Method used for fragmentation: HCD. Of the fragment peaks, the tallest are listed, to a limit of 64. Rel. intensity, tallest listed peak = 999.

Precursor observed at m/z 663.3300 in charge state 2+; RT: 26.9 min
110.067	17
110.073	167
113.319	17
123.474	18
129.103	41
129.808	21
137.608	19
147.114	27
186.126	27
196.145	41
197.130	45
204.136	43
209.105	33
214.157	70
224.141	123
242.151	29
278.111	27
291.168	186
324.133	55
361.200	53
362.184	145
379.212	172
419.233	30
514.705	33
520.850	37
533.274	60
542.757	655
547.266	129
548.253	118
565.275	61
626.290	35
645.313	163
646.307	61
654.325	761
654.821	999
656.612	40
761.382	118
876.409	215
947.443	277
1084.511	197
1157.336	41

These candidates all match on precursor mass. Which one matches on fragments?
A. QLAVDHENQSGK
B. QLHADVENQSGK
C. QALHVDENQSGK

The peptide is QLHADVENQSGK (B).

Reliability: confident
Identified fragments:
  654.821 precursor-NH3++
  654.325 precursor-H2O++
  542.757 y10++
  947.443 y9
  876.409 y8
  1084.511 y10
  291.168 y3
  379.212 b3
  110.073 immonium H
  362.184 b3-NH3
  547.266 b5-H2O
  224.141 b2-H2O
  761.382 y7
  548.253 b5-NH3
  214.157 a2
  565.275 b5
  533.274 y5
  324.133 internal HAD
  361.200 b3-H2O
  204.136 y2
  129.103 y1-H2O
  209.105 internal HA
  419.233 y4
  242.151 b2
  147.114 y1
  186.126 y2-H2O